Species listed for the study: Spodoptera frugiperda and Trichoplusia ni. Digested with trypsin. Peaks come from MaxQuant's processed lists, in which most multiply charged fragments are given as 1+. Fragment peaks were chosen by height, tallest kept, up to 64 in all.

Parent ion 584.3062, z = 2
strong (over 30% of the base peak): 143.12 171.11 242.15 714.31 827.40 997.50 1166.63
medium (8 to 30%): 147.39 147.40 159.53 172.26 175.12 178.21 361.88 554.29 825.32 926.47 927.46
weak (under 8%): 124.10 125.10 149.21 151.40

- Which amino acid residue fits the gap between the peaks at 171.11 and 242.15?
  The distance between the peaks is 71.04, which fits the residue mass of alanine (A), 71.04.

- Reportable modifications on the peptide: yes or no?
  Yes. To be listed: carbamidomethylation on C6.

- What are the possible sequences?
  AVAVLC(+57.02)NHQR
Chance of being right: 0.99

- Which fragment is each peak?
  175.12 y1, 554.29 y4, 714.31 y5, 827.40 y6, 926.47 y7, 997.50 y8, 171.11 b2, 242.15 b3, 143.12 a2

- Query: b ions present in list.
  b2 and b3.